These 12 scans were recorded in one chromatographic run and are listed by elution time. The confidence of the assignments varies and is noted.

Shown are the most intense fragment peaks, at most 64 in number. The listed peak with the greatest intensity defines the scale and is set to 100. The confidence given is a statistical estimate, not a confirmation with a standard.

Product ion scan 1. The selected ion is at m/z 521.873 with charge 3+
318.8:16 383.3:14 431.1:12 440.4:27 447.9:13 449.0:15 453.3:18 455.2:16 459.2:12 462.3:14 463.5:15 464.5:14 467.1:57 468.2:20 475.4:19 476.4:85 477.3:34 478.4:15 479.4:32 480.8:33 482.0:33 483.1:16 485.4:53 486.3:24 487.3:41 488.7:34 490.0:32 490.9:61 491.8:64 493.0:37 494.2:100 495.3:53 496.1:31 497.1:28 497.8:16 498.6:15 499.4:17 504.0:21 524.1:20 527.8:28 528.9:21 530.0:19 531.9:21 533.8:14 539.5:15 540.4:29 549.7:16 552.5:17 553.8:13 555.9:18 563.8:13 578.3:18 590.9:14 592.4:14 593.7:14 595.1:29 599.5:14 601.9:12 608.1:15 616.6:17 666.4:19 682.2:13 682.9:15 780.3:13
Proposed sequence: QAMGHEENAQC(cam)C(cam)K picked at isotope +1 (prob. 75%) or Q(deam)AMGHEENAQC(cam)C(cam)K (prob. 10%)
A deamidated peptide is hard to tell from a heavier isotope of the unmodified one.
Assignments (first sequence): y3+ at 467.1, y4+ at 595.1, y5+ at 666.4, y6+ at 780.3, y7++ or y11+++ at 455.2, y3+ iso1 at 468.2

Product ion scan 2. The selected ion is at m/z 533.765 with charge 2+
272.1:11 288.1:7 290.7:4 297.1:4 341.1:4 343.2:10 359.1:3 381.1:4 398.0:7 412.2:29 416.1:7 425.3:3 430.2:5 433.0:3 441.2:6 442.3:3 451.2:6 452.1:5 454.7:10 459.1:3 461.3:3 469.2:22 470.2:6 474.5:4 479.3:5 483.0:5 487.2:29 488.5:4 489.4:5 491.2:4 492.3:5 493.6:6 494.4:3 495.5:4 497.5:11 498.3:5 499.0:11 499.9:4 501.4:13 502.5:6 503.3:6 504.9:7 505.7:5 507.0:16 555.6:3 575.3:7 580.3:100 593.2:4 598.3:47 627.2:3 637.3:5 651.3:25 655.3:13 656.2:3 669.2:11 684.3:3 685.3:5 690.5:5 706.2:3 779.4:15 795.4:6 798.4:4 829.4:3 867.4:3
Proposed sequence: TGEQAPAS(-h2o)APR (prob. 80%) or something else (prob. 20%)
Assignments: y2+ at 272.1, y3+ at 343.2, y4+ at 412.2, y6+ at 580.3, y7+ at 651.3, y8+ at 779.4, y9++ at 454.7, b3+ at 288.1, b4+ at 416.1, b5+ at 487.2, b7+ at 655.3, b9+ at 795.4, b5-H2O+ at 469.2, b7-H2O+ at 637.3, b8-H2O+ at 706.2, b7+ iso1 at 656.2

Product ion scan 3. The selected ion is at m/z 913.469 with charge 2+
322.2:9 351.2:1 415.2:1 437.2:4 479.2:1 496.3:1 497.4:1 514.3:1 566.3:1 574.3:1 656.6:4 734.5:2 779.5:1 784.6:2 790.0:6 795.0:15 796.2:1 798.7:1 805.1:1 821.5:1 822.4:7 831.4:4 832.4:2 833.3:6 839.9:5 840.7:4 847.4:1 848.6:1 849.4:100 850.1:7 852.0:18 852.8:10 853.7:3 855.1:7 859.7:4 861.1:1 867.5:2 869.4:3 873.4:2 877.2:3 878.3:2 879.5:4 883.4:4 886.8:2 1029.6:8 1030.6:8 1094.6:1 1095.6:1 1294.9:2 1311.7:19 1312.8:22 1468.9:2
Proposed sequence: TQQGVPGQPMNLRAEAK picked at isotope +1 (prob. 90%)
Assignments: y9+ at 1029.6, y12+ at 1311.7, y12++ at 656.6, b16++ at 839.9

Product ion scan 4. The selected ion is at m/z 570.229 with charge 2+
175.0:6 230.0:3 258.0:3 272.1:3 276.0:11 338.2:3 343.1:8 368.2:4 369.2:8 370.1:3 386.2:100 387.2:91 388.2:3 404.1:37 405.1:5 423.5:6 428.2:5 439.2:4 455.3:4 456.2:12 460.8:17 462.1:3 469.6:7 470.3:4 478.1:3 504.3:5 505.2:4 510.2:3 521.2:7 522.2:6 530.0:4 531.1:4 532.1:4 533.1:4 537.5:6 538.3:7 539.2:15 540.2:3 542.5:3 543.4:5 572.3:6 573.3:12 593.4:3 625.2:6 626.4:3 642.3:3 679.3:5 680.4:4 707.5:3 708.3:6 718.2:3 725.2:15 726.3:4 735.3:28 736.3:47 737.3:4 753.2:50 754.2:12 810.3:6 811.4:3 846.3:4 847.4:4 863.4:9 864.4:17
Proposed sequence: C(cam)DQYWPN(deam)R (prob. 65%) or C(cam)DQ(deam)YWPNR (prob. 25%)
The doubt is over which residue is modified.
Assignments (first sequence): y1+ at 175.0, y4+ at 573.3, y5+ at 736.3, y6+ at 864.4, b2+ at 276.0, b3+ at 404.1, b5+ at 753.2, y2-H2O+ at 272.1, y6-NH3+ at 847.4, b2-H2O+ at 258.0, b3-H2O+ at 386.2, b5-H2O+ at 735.3, a4+ at 539.2, a5+ at 725.2, b3+ iso1 at 405.1, y5+ iso1 at 737.3, b5+ iso1 at 754.2

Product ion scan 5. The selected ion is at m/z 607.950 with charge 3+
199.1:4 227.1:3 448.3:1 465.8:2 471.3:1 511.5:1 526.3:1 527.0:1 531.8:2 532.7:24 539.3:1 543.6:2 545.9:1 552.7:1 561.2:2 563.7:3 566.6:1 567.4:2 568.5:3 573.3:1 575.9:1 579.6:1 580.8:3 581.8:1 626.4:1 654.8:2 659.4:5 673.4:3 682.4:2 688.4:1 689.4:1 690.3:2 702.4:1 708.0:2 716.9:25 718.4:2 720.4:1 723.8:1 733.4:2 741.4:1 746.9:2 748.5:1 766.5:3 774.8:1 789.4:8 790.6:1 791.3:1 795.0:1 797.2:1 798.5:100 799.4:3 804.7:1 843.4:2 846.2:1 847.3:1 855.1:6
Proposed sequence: ILYN(deam)GQSVEVDGHSM(ox)R (prob. 80%) or ILYNGQ(deam)SVEVDGHSM(ox)R (prob. 10%)
The doubt is over which residue is modified.
Assignments (first sequence): y12++ at 659.4, y13++ at 716.9, y14++ at 798.5, y14+++ at 532.7, y15++ at 855.1, b2+ at 227.1, y14-H2O++ at 789.4, b6-NH3+ at 673.4, a2+ at 199.1

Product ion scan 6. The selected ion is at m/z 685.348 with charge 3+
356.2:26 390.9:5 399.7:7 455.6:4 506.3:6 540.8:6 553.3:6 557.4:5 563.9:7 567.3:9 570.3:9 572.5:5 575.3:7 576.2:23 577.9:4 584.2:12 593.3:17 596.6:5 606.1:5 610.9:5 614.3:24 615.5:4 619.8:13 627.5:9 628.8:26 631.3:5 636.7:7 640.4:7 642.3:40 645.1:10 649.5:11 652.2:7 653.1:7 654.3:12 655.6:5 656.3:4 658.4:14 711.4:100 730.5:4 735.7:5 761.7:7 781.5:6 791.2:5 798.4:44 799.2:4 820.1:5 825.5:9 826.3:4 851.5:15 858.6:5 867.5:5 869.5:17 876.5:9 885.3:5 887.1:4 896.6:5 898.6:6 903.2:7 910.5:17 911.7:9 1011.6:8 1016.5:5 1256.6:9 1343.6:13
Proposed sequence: LARPDDLETC(pam)ASPPTLAGR (prob. 75%) or something else (prob. 25%)
Assignments: y6+ at 614.3, y7+ at 711.4, y7++ at 356.2, y8+ at 798.4, y8++ at 399.7, y9+ at 869.5, b5+ at 553.3, b8+ at 910.5, b9+ at 1011.6, b9++ at 506.3, b10++ at 593.3, b11+ at 1256.6, b12+ at 1343.6, b15++ at 820.1, b16++ at 876.5, y9-H2O+ at 851.5, b10-H2O++ at 584.2, b11-H2O++ at 619.8, y8+ iso1 at 799.2

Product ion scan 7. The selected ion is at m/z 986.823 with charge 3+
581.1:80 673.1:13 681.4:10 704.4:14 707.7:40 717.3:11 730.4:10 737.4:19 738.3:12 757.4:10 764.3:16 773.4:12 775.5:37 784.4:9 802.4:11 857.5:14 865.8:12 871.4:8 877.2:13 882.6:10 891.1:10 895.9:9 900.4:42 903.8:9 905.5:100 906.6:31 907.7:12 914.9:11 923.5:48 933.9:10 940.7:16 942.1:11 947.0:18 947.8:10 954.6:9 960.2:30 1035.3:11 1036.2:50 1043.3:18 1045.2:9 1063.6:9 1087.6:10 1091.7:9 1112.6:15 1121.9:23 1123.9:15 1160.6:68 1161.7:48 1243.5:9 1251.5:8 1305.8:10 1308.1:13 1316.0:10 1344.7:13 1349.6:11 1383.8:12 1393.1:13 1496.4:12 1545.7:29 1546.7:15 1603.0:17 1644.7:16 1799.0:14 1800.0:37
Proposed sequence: ATAPVSSVC(cam)SQTN(deam)GALGPVPSAPAPEPAAPR (prob. 80%) or ATAPVSSVC(cam)SQ(deam)TNGALGPVPSAPAPEPAAPR (prob. 10%)
The doubt is over which residue is modified.
Assignments (first sequence): y7+ at 737.4, y9+ at 905.5, y11+ at 1063.6, y12+ at 1160.6, y12++ at 581.1, y15++ at 707.7, y23++ at 1123.9, b16+ at 1545.7, b16++ at 773.4, b19+ at 1799.0, b19++ at 900.4, b19-H2O++ at 891.1, b30-H2O++ at 1383.8, y16++ or b16-H2O++ at 764.3, y7+ iso1 at 738.3, y9+ iso1 at 906.6, y12+ iso1 at 1161.7, b16+ iso1 at 1546.7

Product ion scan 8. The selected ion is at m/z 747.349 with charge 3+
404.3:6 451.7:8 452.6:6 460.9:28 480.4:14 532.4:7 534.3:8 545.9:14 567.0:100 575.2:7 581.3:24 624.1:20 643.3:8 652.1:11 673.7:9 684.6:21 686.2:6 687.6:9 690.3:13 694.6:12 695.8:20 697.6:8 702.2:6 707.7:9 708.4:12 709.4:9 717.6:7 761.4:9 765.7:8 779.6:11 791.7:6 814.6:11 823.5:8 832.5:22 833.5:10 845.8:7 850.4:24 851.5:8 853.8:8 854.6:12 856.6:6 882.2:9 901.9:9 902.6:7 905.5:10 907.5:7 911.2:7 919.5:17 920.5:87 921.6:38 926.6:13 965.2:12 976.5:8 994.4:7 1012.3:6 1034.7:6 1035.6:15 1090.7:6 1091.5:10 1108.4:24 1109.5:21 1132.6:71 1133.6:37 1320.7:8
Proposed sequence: TATM(ox)LC(pam)AASGNPDPEITWFK (prob. 90%)
Assignments: y3+ at 480.4, y4+ at 581.3, y6+ at 823.5, y7+ at 920.5, y7++ at 460.9, y8+ at 1035.6, y9+ at 1132.6, y9++ at 567.0, y10++ at 624.1, y12++ at 695.8, y18++ at 1034.7, b5+ at 534.3, b6+ at 708.4, b8+ at 850.4, b10+ at 994.4, b11+ at 1108.4, b13+ at 1320.7, y7-H2O+ at 902.6, b6-H2O+ at 690.3, b7-H2O+ at 761.4, b8-H2O+ at 832.5, b9-H2O+ at 919.5, b10-H2O+ at 976.5, b11-NH3+ at 1091.5, b11-H2O++ at 545.9, b18-H2O++ at 965.2, b8-H2O+ iso1 at 833.5, b8+ iso1 at 851.5, y7+ iso1 at 921.6, b11+ iso1 at 1109.5, y9+ iso1 at 1133.6

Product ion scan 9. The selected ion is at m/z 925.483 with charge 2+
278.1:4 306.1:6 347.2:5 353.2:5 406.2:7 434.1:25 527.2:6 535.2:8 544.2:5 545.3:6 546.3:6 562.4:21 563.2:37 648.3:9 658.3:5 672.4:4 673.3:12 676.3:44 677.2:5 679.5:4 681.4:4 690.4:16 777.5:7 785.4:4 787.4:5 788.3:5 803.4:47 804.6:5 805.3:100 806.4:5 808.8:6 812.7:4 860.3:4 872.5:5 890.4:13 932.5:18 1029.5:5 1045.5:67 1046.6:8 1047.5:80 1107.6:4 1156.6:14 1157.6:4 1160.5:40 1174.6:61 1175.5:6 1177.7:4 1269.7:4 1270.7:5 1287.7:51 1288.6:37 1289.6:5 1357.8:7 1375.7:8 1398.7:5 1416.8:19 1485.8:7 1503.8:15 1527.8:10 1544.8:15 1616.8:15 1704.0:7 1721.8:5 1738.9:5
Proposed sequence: YNREIEEKS(fo)ALTIQK (prob. 85%) or something else (prob. 15%)
Assignments: y6+ at 673.3, y9+ at 1045.5, y10+ at 1174.6, y11+ at 1287.7, y12+ at 1416.8, b2+ at 278.1, b3+ at 434.1, b4+ at 563.2, b5+ at 676.3, b6+ at 805.3, y10-H2O+ at 1156.6, y11-H2O+ at 1269.7, y11-NH3+ at 1270.7, y12-H2O+ at 1398.7, b4-H2O+ at 545.3, b4-NH3+ at 546.3, b5-H2O+ at 658.3, b6-H2O+ at 787.4, b9-NH3+ at 1160.5, a3+ at 406.2, a4+ at 535.2, a5+ at 648.3, a6+ at 777.5, b5+ iso1 at 677.2, b6+ iso1 at 806.4, y9+ iso1 at 1046.6, y10+ iso1 at 1175.5, y11+ iso1 at 1288.6

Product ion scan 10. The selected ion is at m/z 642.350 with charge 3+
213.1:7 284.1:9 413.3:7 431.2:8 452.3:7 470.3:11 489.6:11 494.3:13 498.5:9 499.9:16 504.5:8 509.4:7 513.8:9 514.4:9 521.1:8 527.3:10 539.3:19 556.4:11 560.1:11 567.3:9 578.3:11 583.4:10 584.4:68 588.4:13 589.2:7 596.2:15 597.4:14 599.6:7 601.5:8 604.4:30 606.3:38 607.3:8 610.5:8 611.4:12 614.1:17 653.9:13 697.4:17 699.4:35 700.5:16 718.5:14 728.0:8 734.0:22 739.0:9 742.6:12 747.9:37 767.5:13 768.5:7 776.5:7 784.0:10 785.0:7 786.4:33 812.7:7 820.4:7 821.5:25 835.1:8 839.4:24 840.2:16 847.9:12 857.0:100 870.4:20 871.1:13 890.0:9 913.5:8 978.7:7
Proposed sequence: VLAFTSVGD(-h2o)GPLSDPIQVK (prob. 85%) or something else (prob. 15%)
Assignments: y5+ at 584.4, y6+ at 699.4, y7+ at 786.4, y10++ at 527.3, y12++ at 604.4, y13++ at 653.9, y14++ at 697.4, y15++ at 747.9, y16++ at 821.5, y17++ at 857.0, y18++ at 913.5, b2+ at 213.1, b3+ at 284.1, b4+ at 431.2, b7+ at 718.5, b11++ at 513.8, b13++ at 614.1, b16++ at 776.5, b18++ at 890.0, y4-NH3+ at 470.3, y9-H2O+ at 978.7, b4-H2O+ at 413.3, b16-H2O++ at 767.5, y6+ iso1 at 700.5

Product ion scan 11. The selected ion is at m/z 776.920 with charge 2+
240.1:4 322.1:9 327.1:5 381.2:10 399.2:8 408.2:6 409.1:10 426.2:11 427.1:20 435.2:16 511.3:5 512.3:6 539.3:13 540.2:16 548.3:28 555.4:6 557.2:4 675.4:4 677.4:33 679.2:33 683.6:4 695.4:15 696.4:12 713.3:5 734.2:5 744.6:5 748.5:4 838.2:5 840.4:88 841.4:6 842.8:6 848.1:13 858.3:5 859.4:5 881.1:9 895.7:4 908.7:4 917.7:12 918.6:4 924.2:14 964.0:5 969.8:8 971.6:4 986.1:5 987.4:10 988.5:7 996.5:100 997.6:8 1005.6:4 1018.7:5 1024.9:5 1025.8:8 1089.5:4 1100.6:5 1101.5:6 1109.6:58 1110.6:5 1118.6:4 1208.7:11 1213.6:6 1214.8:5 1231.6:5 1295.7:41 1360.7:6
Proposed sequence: QESVIK(fo)YELLFR (prob. 90%)
Assignments: y2+ at 322.1, y3+ at 435.2, y4+ at 548.3, y5+ at 677.4, y6+ at 840.4, y7+ at 996.5, y8+ at 1109.6, y8++ at 555.4, y9+ at 1208.7, y10+ at 1295.7, b5+ at 557.2, b6+ at 713.3, b8+ at 1005.6, b9+ at 1118.6, b10+ at 1231.6, b2-H2O+ at 240.1, b3-H2O+ at 327.1, b4-H2O+ at 426.2, b4-NH3+ at 427.1, b5-H2O+ at 539.3, b5-NH3+ at 540.2, b6-H2O+ at 695.4, b7-NH3+ at 859.4, b8-H2O+ at 987.4, b9-H2O+ at 1100.6, b9-NH3+ at 1101.5, b10-H2O+ at 1213.6, b11-H2O+ at 1360.7, y6+ iso1 at 841.4, y7+ iso1 at 997.6, y8+ iso1 at 1110.6

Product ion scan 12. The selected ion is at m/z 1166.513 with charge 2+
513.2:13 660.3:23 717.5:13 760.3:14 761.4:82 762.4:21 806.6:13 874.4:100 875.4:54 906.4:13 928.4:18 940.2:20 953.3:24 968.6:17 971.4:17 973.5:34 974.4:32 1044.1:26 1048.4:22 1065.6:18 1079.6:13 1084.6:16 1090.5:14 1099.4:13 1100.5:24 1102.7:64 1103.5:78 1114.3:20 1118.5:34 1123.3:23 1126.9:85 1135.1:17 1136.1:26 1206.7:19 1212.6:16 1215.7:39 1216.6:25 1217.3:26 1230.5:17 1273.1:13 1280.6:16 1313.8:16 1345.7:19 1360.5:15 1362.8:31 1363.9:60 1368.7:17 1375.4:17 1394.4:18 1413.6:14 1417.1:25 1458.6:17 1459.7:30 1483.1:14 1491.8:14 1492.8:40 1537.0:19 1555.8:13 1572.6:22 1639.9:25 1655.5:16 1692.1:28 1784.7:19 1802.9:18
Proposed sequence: N(deam)GDENYM(ox)EFLEVLTEQLDR (prob. 45%) or NGDEN(deam)YM(ox)EFLEVLTEQLDR (prob. 30%) or something else (prob. 25%)
The doubt is over which residue is modified.
Assignments (first sequence): y5+ at 660.3, y6+ at 761.4, y7+ at 874.4, y8+ at 973.5, y9+ at 1102.7, y10+ at 1215.7, y11+ at 1362.8, y12+ at 1491.8, b10+ at 1230.5, b12+ at 1458.6, y9-H2O+ at 1084.6, y11-NH3+ at 1345.7, b8-NH3+ at 953.3, b9-H2O+ at 1099.4, b10-H2O+ at 1212.6, b15-NH3+ at 1784.7, b5-H2O+ or y4-H2O+ at 513.2, y6+ iso1 at 762.4, y7+ iso1 at 875.4, y10+ iso1 at 1216.6

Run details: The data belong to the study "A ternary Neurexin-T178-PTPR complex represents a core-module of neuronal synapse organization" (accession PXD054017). The study covers Mus musculus and Rattus norvegicus. Conditions of this sample: material: brain membrane fraction; treatment: affinity purification with anti-PTPRS; method: Orbitrap Elite, CID top10. Digestion: trypsin. Fragmentation used: CID. MS2 resolution: low (0.5 m/z tolerance).